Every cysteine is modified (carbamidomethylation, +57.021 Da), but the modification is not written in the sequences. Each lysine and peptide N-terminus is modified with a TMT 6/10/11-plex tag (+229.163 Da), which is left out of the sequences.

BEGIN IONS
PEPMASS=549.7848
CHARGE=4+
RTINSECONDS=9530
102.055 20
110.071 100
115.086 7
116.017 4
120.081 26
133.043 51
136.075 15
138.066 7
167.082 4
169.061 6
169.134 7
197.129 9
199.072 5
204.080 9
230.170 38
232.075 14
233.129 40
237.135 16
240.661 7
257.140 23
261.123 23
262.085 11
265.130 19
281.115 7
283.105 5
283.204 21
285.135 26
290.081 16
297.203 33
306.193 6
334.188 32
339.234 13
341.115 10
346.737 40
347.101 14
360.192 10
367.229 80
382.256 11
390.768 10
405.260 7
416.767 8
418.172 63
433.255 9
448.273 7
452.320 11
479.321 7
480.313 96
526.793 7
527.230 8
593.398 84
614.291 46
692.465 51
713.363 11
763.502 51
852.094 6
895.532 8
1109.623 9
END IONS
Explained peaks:
110.071 Imm-H
480.313 b2+
593.398 b3+
367.229 b1+
418.172 y3+
692.465 b4+
133.043 Imm-C(cam)
763.502 b5+
614.291 y5+
233.129 int(PY-CO)
346.737 b4++
230.170 intact tag
297.203 b3++
334.188 int(PVH)
285.135 int(HF)
120.081 Imm-F
261.123 int(PY)
257.140 int(HF-CO)
102.055 Imm-E
237.135 int(VH)
290.081 int(CE)
136.075 Imm-Y
232.075 int(AC)
347.101 int(CEG)
339.234 a1+
713.363 y6+
382.256 b5++
452.320 a2+
262.085 int(CE-CO)
360.192 int(PYV)
433.255 int(VPVH)
197.129 int(VP)
204.080 int(AC-CO)
281.115 y2+
169.134 int(VP-CO)
526.793 b7++
240.661 b2++
Potential peptides:
* HIIVACEGNPYVPVHFD	0.99
Theoretical neutral mass: 2195.1037 Da; Intensity explained: 87%; Bond coverage: 10 of 16; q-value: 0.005; Observed mass: 2195.110 Da; Termini: one end was not made by the enzyme; Order taken from the database: C6-E7, G8-Y11, P13-V14, F16-D17

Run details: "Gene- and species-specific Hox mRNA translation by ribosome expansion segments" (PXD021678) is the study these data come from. The sample is from Mus musculus. Recorded for this sample: strain: C3H/10T1/2; material: cell lysate; extract: 4xS1m aptamer RNA pulldown, RNase A eluate. Peptides were produced with trypsin as the protease. Spectra were acquired by HCD fragmentation; the instrument was LTQ Orbitrap Elite.